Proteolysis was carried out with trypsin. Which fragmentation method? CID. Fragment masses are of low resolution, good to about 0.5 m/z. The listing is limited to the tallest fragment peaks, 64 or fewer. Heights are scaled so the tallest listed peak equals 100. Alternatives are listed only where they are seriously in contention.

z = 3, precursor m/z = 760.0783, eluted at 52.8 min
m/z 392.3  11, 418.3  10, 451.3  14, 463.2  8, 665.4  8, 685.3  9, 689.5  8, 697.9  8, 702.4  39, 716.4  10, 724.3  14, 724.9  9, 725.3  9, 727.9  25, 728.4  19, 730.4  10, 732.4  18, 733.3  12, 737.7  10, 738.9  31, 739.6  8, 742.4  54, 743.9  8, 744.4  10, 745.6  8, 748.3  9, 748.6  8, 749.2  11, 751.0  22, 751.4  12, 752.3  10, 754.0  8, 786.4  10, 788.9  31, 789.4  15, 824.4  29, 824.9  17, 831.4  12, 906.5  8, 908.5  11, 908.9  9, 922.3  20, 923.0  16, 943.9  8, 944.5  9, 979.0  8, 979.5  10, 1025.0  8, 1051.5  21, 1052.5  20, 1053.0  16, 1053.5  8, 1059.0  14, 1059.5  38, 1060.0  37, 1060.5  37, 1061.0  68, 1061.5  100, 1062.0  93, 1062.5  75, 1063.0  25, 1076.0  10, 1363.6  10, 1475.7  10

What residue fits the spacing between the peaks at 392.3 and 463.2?
The spacing comes out at 70.9. That corresponds to alanine (A), residue mass 71.0.

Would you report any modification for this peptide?
Affirmative: a TMTpro tag on the N-terminus.

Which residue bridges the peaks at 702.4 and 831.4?
The spacing comes out at 129.0. That corresponds to glutamate (E), residue mass 129.0.

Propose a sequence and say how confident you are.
{"(+304.21)-SAPSRPQQAGYEAPVLFR": 0.99}

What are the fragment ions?
  392.3 b1
  418.3 y3-17
  463.2 b2
  702.4 y6
  724.3 b11(2+)
  786.4 b5-17
  788.9 b12(2+)
  824.4 b13(2+)
  831.4 y7
  908.5 y16(2+)
  922.3 b15(2+)
  943.9 y17(2+)
  979.5 b16(2+)
  1051.5 y9
  1053.0 b17(2+)
  1475.7 y13

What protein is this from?
Biogenesis of lysosome-related organelles complex 1 subunit 4 (BLOC1S4, Q9NUP1), residues 186 to 203.

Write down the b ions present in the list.
b1, b2, b11, b12, b13, b15, b16 and b17.

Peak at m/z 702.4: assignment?
The identity of the m/z 702.4 peak is y6: the last 6 residues (APVLFR), charge 1+.